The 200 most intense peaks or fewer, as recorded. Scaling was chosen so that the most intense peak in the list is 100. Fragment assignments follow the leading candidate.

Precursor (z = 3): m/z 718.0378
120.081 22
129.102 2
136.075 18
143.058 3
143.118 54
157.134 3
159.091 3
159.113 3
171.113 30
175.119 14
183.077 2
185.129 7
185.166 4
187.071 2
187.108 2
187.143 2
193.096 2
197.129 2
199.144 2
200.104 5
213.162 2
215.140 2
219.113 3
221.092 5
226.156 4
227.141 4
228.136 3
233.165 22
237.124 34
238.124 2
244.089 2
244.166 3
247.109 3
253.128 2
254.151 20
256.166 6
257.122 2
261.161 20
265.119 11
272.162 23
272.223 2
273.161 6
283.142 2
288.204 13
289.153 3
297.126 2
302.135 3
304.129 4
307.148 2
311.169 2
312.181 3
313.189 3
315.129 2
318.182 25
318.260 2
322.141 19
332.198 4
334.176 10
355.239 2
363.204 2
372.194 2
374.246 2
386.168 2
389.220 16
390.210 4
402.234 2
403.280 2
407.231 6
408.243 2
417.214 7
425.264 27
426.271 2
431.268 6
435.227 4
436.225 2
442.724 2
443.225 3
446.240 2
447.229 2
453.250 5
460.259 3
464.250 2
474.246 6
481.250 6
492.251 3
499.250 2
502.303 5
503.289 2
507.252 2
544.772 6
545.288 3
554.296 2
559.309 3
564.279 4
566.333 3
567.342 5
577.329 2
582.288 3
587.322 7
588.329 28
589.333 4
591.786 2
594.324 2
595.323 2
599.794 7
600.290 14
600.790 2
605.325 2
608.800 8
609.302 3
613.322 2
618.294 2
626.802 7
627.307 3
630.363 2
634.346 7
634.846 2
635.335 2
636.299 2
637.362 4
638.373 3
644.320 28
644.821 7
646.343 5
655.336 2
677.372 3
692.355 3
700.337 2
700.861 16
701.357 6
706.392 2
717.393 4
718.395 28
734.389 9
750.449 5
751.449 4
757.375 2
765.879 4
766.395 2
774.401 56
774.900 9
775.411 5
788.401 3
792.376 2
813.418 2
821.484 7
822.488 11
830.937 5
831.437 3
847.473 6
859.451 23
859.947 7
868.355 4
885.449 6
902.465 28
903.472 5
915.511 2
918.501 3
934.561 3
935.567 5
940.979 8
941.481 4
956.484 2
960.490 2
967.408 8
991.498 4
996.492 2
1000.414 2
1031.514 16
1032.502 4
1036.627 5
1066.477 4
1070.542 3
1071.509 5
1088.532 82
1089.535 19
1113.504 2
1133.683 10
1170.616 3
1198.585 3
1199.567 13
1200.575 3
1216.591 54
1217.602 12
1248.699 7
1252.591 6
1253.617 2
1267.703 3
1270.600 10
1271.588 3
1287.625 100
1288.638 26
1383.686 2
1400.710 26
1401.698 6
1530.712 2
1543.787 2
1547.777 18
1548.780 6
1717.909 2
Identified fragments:
175.12: y_1 +R
288.20: y_2 +L
425.26: y_3 +H
588.33: y_4 +Y
774.40: y_5 +W
902.47: y_6 +Q
1031.51: y_7 +E
1088.53: y_8 +G
544.77: y_8 2+
1216.59: y_9 +Q
608.80: y_9 2+
1287.63: y_10 +A
644.32: y_10 2+
1400.71: y_11 +I
700.86: y_11 2+
1547.78: y_12 +F
830.94: y_13 2+ +I
1717.91: y_14 +G
859.45: y_14 2+
940.98: y_15 2+ +Y
991.50: y_16 2+ +T
171.11: b_2 +GL
272.16: b_3 +T
435.23: b_4 +Y
492.25: b_5 +G
605.33: b_6 +I
408.24: y_3-NH3
757.38: y_5-NH3
885.45: y_6-NH3
443.23: y_6-NH3 2+
507.25: y_7-H2O 2+
1071.51: y_8-NH3
1198.59: y_9-H2O
1199.57: y_9-NH3
599.79: y_9-H2O 2+
600.29: y_9-NH3 2+
1270.60: y_10-NH3
1383.69: y_11-NH3
692.36: y_11-NH3 2+
765.88: y_12-NH3 2+
254.15: b_3-H2O
417.21: b_4-H2O
587.32: b_6-H2O
734.39: b_7-H2O
847.47: b_8-H2O
918.50: b_9-H2O
143.12: a_2
244.17: a_3
407.23: a_4
464.25: a_5
157.13: int. IA-CO
185.13: int. IA
187.07: int. GE
187.14: int. LT-CO
193.10: int. YG-CO
197.13: int. LT-H2O
200.10: int. AQ
215.14: int. LT
221.09: int. YG
233.17: int. IF-CO
237.12: int. TY-CO
247.11: int. TY-H2O
261.16: int. IF
265.12: int. TY
304.13: int. TYG-H2O
313.19: int. IAQ
315.13: int. QGE
318.18: int. GIF
322.14: int. TYG
332.20: int. FIA
334.18: int. YGI
374.25: int. IFI
386.17: int. AQGE
431.27: int. GIFI
460.26: int. FIAQ
481.25: int. YGIF
120.08: immonium F
136.08: immonium Y
159.09: immonium W
426.27: y_3 13C
589.33: y_4 13C
600.79: y_9-NH3 2+ 13C
609.30: y_9 2+ 13C
644.82: y_10 2+ 13C
701.36: y_11 2+ 13C
775.41: y_5 13C
831.44: y_13 2+ 13C
859.95: y_14 2+ 13C
903.47: y_6 13C
941.48: y_15 2+ 13C
1089.54: y_8 13C
1200.58: y_9-NH3 13C
1217.60: y_9 13C
1288.64: y_10 13C
1548.78: y_12 13C
Proposed peptide: GLTYGIFIAQGEQWYHLR 0.99
Mods: none | Precursor mass error: +0.7 ppm | Explained intensity: 76% | Cleavages seen: 16 of 17 | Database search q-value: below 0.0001 | Taxon: Mus musculus | Measured neutral mass: 2151.092 Da

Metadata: This sample is of Mus musculus origin. The study asks how amino acids regulate ammonia removal and shows that SIRT4 removes lysine carbamylation from ornithine transcarbamylase (OTC K307) to inactivate it. These two runs are carbamyl-lysine-enriched peptide analyses of mouse liver, used to screen for carbamylated proteins. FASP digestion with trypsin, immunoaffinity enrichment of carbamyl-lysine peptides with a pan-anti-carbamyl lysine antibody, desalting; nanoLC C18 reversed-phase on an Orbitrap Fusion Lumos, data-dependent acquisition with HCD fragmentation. Recorded for this sample: material: liver; extract: carbamyl-lysine peptide immunoenrichment. Peptides were generated by digestion with trypsin. Fragmentation by HCD; spectra measured on Orbitrap Fusion Lumos.